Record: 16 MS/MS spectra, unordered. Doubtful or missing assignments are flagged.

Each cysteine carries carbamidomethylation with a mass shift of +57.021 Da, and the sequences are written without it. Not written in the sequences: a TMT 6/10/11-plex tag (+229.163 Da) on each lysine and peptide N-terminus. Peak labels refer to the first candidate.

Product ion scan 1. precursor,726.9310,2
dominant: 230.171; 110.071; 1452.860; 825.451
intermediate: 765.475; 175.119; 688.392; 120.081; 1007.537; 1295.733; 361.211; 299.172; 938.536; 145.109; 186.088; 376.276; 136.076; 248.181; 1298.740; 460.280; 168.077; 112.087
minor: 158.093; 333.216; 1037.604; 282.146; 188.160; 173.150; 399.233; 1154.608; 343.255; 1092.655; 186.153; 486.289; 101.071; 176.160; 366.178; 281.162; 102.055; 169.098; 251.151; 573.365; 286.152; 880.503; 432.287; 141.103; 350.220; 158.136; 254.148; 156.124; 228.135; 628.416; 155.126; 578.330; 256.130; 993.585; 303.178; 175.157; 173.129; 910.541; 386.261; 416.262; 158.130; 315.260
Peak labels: 175.119 y1 +R; 303.178 y2 +Q; 416.262 y3 +I; 628.416 y5 +LV; 765.475 y6 +H; 880.503 y7 +D; 993.585 y8 +L; 1092.655 y9 +V; 361.211 b1 +M; 460.280 b2 +V; 573.365 b3 +L; 688.392 b4 +D; 825.451 b5 +H; 938.536 b6 +L; 1037.604 b7 +V; 158.093 y1-NH3; 286.152 y2-NH3; 399.233 y3-NH3; 333.216 a1; 432.287 a2; 910.541 a6; 1452.860 p; 350.220 int HLV; 366.178 int LDH; 101.071 immonium Q; 110.071 immonium H; 112.087 immonium R-NH3; 230.171 tag ion
Possible identities:
1. MVLDHLVIQR (0.99)
Theoretical neutral mass: 1451.8485 Da; Precursor mass error: -0.8 ppm; Intensity explained: 62%

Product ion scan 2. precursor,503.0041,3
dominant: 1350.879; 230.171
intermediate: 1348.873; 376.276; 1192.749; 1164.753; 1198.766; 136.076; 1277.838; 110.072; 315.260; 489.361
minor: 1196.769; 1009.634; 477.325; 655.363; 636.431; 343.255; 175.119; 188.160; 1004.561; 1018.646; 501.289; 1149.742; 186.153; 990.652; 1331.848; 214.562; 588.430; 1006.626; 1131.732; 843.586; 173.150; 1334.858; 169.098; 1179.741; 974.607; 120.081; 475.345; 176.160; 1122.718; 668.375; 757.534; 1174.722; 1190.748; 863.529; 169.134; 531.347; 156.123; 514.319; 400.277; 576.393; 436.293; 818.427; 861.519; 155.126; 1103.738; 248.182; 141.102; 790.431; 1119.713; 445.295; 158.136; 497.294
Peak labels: 376.276 y1 +K; 489.361 y2 +L; 636.431 y3 +F; 1164.753 y6 +GNK; 343.255 b1 +I; 400.277 b2 +G; 514.319 b3 +N; 436.293 b4 2+ +K; 1018.646 b5 +F; 1131.732 b6 +L; 497.294 b3-NH3; 315.260 a1; 990.652 a5; 1103.738 a6; 120.081 immonium F; 230.171 tag ion
Possible identities:
1. IGNKFLK (0.99)
Theoretical neutral mass: 1505.9902 Da; Precursor mass error: +0.2 ppm; Intensity explained: 34%

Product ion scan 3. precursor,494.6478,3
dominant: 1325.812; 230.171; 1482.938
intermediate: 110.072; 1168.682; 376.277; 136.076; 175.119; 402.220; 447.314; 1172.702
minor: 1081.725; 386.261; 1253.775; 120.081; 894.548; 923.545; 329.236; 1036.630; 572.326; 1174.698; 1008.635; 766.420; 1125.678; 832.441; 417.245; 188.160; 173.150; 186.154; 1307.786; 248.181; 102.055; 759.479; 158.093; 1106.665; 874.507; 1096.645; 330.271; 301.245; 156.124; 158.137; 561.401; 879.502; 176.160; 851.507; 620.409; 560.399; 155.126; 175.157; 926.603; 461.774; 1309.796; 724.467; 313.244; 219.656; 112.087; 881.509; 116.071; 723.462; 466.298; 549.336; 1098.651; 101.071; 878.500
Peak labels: 376.277 y1 +K; 447.314 y2 +A; 560.399 y3 +I; 723.462 y4 +Y; 402.220 b2 +GD; 759.479 b3 +K; 461.774 b4 2+ +Y; 1106.665 b6 +IA; 136.076 immonium Y; 230.171 tag ion
Possible identities:
1. GDKYIAK (0.90)
Theoretical neutral mass: 1480.9222 Da; Precursor mass error: -0.4 ppm; Intensity explained: 25%

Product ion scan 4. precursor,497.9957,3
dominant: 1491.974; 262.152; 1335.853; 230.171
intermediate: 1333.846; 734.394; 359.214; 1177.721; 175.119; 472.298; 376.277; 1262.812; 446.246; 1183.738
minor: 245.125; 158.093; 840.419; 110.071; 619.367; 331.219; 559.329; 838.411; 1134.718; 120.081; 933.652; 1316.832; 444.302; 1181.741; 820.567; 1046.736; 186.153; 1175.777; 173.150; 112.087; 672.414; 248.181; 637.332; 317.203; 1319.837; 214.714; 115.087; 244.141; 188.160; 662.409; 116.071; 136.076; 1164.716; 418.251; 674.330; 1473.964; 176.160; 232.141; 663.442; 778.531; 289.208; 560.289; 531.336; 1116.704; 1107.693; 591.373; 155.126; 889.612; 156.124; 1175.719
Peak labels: 376.277 y1 +K; 820.567 y3 +SK; 933.652 y4 +L; 1046.736 y5 +I; 1175.777 y6 +E; 317.203 b1 +S; 446.246 b2 +E; 559.329 b3 +I; 672.414 b4 +L; 1116.704 b6 +SK; 289.208 a1; 418.251 a2; 531.336 a3; 1491.974 p; 230.171 tag ion
Possible identities:
1. SEILSKK (0.60)
2. SELLSKK (0.25)
These differ only by I and L, which have the same mass.

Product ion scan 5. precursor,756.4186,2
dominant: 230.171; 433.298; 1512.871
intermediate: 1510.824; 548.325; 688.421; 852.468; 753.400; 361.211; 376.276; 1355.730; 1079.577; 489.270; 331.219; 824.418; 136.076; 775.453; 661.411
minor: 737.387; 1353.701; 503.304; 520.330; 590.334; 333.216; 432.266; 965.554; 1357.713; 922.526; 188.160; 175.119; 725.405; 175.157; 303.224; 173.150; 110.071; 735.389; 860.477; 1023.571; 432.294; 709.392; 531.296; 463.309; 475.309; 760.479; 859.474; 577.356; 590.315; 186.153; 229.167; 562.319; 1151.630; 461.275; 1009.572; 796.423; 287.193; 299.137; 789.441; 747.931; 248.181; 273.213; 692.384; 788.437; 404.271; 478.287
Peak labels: 376.276 y1 +K; 463.309 y2 +S; 520.330 y3 +G; 688.421 y5 +PA; 775.453 y6 +S; 922.526 y7 +F; 1023.571 y8 +T; 1151.630 y9 +Q; 361.211 b1 +M; 489.270 b2 +Q; 590.315 b3 +T; 737.387 b4 +F; 824.418 b5 +S; 503.304 y3-NH3; 333.216 a1; 461.275 a2; 562.319 a3; 709.392 a4; 796.423 a5; 230.171 tag ion
Possible identities:
1. MQTFSPAGSK (0.99)
Theoretical neutral mass: 1510.8219 Da; Precursor mass error: +0.5 ppm; Intensity explained: 38%

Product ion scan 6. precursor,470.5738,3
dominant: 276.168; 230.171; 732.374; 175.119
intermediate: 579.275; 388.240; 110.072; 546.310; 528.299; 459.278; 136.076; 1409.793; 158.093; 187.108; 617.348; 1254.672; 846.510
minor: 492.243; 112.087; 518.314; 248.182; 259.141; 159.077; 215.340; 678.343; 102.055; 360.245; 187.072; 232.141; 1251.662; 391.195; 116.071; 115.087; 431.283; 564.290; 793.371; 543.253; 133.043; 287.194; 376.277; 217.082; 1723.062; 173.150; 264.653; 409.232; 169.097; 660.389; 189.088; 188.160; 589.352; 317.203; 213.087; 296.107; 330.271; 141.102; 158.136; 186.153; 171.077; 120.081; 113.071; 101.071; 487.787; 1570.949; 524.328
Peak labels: 175.119 y1 +R; 276.168 y2 +T; 391.195 y3 +D; 492.243 y4 +T; 579.275 y5 +S; 678.343 y6 +V; 793.371 y7 +D; 287.194 b1 +G; 388.240 b2 +T; 459.278 b3 +A; 546.310 b4 +S; 617.348 b5 +A; 732.374 b6 +D; 158.093 y1-NH3; 259.141 y2-NH3; 528.299 b4-H2O; 360.245 a2; 431.283 a3; 518.314 a4; 589.352 a5; 159.077 int AS; 169.097 int VS-H2O; 171.077 int ST-H2O; 187.072 int AD; 187.108 int VS; 189.088 int ST; 217.082 int TD; 112.087 immonium R-NH3; 230.171 tag ion
Possible identities:
1. GTASADVSTDTR (0.99)
Theoretical neutral mass: 1408.6997 Da; Precursor mass error: -0.1 ppm; Intensity explained: 72%

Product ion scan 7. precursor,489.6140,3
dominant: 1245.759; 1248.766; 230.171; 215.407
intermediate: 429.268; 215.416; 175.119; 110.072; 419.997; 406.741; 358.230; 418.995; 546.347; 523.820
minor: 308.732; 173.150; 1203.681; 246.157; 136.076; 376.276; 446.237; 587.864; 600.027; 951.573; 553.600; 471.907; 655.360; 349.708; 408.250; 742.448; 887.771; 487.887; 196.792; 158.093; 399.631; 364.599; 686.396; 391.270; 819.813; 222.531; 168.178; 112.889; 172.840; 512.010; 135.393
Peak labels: 175.119 y1 +R; 246.157 y2 +A; 446.237 y4 +AE; 406.741 y7 2+ +PLR; 358.230 b1 +Q; 429.268 b2 +A; 655.360 b4 +PE; 158.093 y1-NH3; 1203.681 b9-H2O; 230.171 tag ion
Possible identities:
1. QAPEPLRAEAR (0.99)
Theoretical neutral mass: 1465.8204 Da; Precursor mass error: -0.2 ppm; Intensity explained: 26%

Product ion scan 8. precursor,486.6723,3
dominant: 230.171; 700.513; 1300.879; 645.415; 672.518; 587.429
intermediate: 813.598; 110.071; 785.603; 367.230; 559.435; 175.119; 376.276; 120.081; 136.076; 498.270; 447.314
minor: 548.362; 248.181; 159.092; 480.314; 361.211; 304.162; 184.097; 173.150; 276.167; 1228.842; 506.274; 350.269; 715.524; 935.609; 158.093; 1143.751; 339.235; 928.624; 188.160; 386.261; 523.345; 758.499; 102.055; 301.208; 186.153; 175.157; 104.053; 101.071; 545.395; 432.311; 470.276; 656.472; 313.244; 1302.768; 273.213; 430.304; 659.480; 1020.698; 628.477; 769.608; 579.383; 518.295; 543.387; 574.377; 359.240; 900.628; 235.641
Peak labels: 447.314 y2 +KA; 548.362 y3 +T; 645.415 y4 +P; 758.499 y5 +L; 587.429 b1 +K; 700.513 b2 +L; 813.598 b3 +L; 559.435 a1; 672.518 a2; 785.603 a3; 230.171 tag ion
Possible identities:
1. KLLPTKA (0.98)
Theoretical neutral mass: 1456.9950 Da; Precursor mass error: +0.1 ppm; Intensity explained: 49%

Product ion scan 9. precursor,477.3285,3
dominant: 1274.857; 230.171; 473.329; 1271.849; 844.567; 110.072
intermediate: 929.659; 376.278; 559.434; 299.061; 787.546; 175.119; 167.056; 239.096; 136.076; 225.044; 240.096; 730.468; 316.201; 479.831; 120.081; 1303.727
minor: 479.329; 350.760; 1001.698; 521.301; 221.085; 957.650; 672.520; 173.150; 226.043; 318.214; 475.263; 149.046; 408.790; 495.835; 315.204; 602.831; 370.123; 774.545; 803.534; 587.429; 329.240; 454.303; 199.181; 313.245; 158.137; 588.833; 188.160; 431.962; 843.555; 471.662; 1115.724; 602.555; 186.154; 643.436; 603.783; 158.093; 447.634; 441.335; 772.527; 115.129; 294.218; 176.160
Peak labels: 376.278 y1 +K; 473.329 y2 +P; 730.468 y5 +AVS; 843.555 y6 +L; 587.429 b1 +K; 294.218 b1 2+; 350.760 b2 2+ +L; 957.650 b5 +AVS; 479.329 b5 2+; 559.434 a1; 672.520 a2; 929.659 a5; 230.171 tag ion; 479.831 b5 2+ M+1
Possible identities:
1. KLAVSPK (0.75)

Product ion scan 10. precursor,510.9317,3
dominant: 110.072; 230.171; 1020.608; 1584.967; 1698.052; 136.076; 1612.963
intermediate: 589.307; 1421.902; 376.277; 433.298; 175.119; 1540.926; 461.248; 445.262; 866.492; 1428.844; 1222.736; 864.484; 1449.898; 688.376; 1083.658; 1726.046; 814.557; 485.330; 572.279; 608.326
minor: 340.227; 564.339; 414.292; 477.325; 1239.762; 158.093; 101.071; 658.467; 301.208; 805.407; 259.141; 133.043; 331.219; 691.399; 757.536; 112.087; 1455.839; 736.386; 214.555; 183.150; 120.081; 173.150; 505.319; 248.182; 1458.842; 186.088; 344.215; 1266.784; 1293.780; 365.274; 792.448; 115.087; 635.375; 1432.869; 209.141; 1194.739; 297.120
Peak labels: 376.277 y1 +K; 433.298 y2 +G; 564.339 y3 +M; 635.375 y4 +A; 344.215 b1 +N; 445.262 b2 +T; 608.326 b3 +Y; 736.386 b4 +Q; 101.071 immonium Q; 133.043 immonium C(cam); 136.076 immonium Y; 230.171 tag ion
Possible identities:
1. NTYQCAMGK (0.90)
Theoretical neutral mass: 1529.7736 Da; Precursor mass error: -0.2 ppm; Intensity explained: 23%

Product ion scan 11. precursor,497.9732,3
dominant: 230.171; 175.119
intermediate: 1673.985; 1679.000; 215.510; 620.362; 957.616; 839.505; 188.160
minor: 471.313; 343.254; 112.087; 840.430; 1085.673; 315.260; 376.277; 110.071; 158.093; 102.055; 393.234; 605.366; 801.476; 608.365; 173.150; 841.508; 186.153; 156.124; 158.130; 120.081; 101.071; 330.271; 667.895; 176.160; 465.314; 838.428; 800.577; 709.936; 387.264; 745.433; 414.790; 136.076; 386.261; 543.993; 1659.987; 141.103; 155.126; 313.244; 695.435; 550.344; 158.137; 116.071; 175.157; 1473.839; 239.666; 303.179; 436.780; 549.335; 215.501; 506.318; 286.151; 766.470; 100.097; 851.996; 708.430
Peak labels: 175.119 y1 +R; 436.780 y6 2+; 550.344 y8 2+ +IN; 393.234 b1 +Y; 506.318 b2 +I; 620.362 b3 +N; 158.093 y1-NH3; 112.087 immonium R-NH3; 136.076 immonium Y; 230.171 tag ion
Possible identities:
1. YINPAATKR (0.90)
Theoretical neutral mass: 1490.8975 Da; Precursor mass error: +0.2 ppm; Intensity explained: 38%

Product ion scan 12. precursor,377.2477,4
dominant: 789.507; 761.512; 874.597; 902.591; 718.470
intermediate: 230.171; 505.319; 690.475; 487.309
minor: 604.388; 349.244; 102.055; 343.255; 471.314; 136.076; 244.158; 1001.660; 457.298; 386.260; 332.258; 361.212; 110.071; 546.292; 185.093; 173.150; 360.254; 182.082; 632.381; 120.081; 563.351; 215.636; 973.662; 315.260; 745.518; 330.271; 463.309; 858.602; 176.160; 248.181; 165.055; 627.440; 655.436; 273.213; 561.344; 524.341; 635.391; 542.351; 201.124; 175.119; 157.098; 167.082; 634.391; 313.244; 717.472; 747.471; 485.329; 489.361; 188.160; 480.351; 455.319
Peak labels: 505.319 y2 +EK; 604.388 y3 +V; 717.472 y4 +I; 361.212 b1 +M; 718.470 b2 +K; 789.507 b3 +A; 902.591 b4 +I; 1001.660 b5 +V; 487.309 y2-H2O; 244.158 y2-H2O 2+; 690.475 a2; 761.512 a3; 874.597 a4; 973.662 a5; 102.055 immonium E; 230.171 tag ion
Possible identities:
1. MKAIVEK (0.98)
Theoretical neutral mass: 1504.9620 Da; Precursor mass error: -0.2 ppm; Intensity explained: 82%

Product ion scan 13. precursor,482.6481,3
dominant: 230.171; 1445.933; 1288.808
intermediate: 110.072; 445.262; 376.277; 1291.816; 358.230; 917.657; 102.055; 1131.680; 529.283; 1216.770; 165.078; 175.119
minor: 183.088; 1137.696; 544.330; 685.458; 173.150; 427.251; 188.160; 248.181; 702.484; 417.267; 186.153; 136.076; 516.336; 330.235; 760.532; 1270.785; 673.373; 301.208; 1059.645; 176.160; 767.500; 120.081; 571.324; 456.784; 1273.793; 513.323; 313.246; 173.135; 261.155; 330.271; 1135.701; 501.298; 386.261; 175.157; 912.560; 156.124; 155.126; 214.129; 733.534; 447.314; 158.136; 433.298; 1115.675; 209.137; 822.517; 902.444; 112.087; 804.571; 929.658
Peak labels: 376.277 y1 +K; 733.534 y2 +K; 804.571 y3 +A; 917.657 y4 +L; 529.283 b3 +PSD; 386.261 a2; 1445.933 p; 230.171 tag ion
Possible identities:
1. PSDLAKK (0.90)
Theoretical neutral mass: 1444.9222 Da; Precursor mass error: +0.2 ppm; Intensity explained: 35%

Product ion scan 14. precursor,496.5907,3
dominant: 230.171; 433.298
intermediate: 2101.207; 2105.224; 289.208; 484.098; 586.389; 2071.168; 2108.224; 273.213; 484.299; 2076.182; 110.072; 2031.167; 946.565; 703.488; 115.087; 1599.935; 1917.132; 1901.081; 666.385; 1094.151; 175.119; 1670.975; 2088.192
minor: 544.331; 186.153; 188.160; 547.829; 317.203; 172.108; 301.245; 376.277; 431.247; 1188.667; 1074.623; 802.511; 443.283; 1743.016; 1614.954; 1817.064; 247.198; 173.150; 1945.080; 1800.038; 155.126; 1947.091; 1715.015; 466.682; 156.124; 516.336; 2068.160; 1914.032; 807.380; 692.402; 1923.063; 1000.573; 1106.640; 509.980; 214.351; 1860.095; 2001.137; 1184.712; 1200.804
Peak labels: 175.119 y1 +R; 807.380 y7; 317.203 b1 +S; 431.247 b3 +GG; 544.331 b4 +L; 289.208 a1; 516.336 a4; 110.072 immonium H; 230.171 tag ion
Possible identities:
1. SGGLHCSSNAIR (0.90)
Theoretical neutral mass: 1486.7514 Da; Precursor mass error: -0.7 ppm; Intensity explained: 23%

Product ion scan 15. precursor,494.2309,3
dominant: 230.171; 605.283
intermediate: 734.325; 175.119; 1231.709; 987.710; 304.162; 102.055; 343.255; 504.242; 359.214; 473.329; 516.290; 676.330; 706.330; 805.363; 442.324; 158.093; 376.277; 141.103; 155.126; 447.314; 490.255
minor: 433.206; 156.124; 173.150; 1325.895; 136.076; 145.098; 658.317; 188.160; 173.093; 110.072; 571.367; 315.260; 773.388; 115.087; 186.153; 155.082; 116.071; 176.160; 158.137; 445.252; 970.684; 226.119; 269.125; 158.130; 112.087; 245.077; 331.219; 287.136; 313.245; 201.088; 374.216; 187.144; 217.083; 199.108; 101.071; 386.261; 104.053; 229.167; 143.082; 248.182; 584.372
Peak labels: 175.119 y1 +R; 304.162 y2 +E; 433.206 y3 +E; 504.242 y4 +A; 676.330 y6 +AT; 359.214 b1 +E; 490.255 b2 +M; 605.283 b3 +D; 734.325 b4 +E; 805.363 b5 +A; 158.093 y1-NH3; 287.136 y2-NH3; 658.317 y6-H2O; 331.219 a1; 706.330 a4; 102.055 immonium E; 104.053 immonium M; 112.087 immonium R-NH3; 230.171 tag ion
Possible identities:
1. EMDEAATAEER (0.99)
Theoretical neutral mass: 1479.6714 Da; Precursor mass error: -0.4 ppm; Intensity explained: 54%

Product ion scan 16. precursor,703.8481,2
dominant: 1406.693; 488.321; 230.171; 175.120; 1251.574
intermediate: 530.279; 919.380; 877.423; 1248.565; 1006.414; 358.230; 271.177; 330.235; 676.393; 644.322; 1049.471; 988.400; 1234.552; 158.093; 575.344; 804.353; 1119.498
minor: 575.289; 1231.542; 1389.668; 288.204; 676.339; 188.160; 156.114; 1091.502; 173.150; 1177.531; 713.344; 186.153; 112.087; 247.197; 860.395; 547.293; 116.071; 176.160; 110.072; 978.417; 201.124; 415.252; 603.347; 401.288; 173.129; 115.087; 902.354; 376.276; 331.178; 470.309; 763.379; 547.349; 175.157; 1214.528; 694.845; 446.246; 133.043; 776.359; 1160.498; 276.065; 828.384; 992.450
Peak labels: 175.120 y1 +R; 288.204 y2 +I; 401.288 y3 +I; 488.321 y4 +S; 603.347 y5 +D; 763.379 y6 +C; 877.423 y7 +N; 992.450 y8 +D; 1049.471 y9 +G; 358.230 b1 +Q; 415.252 b2 +G; 530.279 b3 +D; 644.322 b4 +N; 804.353 b5 +C; 919.380 b6 +D; 1006.414 b7 +S; 1119.498 b8 +I; 158.093 y1-NH3; 271.177 y2-NH3; 470.309 y4-H2O; 860.395 y7-NH3; 902.354 b6-NH3; 988.400 b7-H2O; 330.235 a1; 776.359 a5; 978.417 a7; 1091.502 a8; 694.845 p-H2O 2+; 1406.693 p; 173.129 int SI-CO; 201.124 int SI; 276.065 int CD; 112.087 immonium R-NH3; 133.043 immonium C(cam); 230.171 tag ion
Possible identities:
1. QGDNCDSIIR (0.99)
Theoretical neutral mass: 1405.6823 Da; Precursor mass error: -0.4 ppm; Intensity explained: 72%

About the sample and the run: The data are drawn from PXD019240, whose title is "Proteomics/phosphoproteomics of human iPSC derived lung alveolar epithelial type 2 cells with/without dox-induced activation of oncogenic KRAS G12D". Sampled organism(s): Homo sapiens. The protease used was trypsin. The instrument was Q Exactive HF-X. Fragment peaks have been charge-reduced to 1+ wherever their charge could be determined.